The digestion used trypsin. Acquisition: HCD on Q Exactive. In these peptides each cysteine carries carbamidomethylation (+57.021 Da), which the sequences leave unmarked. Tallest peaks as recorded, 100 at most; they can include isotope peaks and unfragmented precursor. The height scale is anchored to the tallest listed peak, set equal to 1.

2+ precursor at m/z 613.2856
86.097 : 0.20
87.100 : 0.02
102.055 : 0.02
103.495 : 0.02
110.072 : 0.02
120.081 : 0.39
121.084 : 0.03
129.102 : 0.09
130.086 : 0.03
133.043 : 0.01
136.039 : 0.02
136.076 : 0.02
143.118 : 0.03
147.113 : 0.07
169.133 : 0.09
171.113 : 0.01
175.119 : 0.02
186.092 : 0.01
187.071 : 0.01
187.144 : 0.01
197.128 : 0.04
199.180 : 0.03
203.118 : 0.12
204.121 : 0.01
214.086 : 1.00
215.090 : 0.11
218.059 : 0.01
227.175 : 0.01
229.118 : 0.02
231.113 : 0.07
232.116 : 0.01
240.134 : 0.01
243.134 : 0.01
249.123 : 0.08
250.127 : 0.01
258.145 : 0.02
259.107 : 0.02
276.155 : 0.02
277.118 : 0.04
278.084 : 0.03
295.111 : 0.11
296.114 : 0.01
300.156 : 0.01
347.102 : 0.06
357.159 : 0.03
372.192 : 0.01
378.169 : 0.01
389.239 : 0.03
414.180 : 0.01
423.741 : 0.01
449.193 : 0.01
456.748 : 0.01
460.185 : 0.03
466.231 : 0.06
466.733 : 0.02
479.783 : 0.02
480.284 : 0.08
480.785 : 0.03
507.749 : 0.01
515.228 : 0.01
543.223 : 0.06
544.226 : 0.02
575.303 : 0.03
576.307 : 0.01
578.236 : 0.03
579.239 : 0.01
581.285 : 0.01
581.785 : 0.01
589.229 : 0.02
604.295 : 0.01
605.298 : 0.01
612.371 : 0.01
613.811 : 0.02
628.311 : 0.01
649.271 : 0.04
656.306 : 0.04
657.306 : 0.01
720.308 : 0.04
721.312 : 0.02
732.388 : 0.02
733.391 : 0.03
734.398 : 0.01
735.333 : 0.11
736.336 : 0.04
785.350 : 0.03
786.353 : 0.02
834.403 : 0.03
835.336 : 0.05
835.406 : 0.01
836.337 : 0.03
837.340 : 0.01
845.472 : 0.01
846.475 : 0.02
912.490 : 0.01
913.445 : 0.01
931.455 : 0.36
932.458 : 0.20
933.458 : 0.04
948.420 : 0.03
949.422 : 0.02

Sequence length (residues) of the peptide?
It contains 10 residues.

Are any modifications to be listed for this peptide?
Yes, the peptide has oxidation on M2.

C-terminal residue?
That is lysine (K).

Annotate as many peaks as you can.
86.097  immonium L/I
87.100  immonium L/I M+1
102.055  immonium E
120.081  immonium F
121.084  immonium F M+1
129.102  y1-H2O
130.086  y1-NH3
133.043  immonium C(cam)
147.113  y1
231.113  b2-CH4SO
232.116  b2-CH4SO M+1
258.145  y2-H2O
276.155  y2
295.111  b2
296.114  b2 M+1
300.156  internal GEL
347.102  internal CGE
357.159  internal PVC
389.239  y3
414.180  internal PVCG
460.185  internal CGEL
466.231  y8 2+
466.733  y8 2+ M+1
543.223  internal PVCGE
544.226  internal PVCGE M+1
575.303  y5
576.307  y5 M+1
581.285  p-CH4SO 2+
581.785  p-CH4SO 2+ M+1
656.306  internal PVCGEL
657.306  internal PVCGEL M+1
735.333  y6
736.336  y6 M+1
834.403  y7
835.406  y7 M+1
913.445  y8-H2O
931.455  y8
932.458  y8 M+1
933.458  y8 M+2

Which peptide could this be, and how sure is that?
FM[+15.9949]PVCGELEK
Confidence: 99%
Probably mixed in: EFLDAAENCR (2+, m/z 612.77): y1 175.119, b2 277.118, y3 449.193, y4 578.236, y5 649.271, y6 720.308, y7 835.336, y8 948.420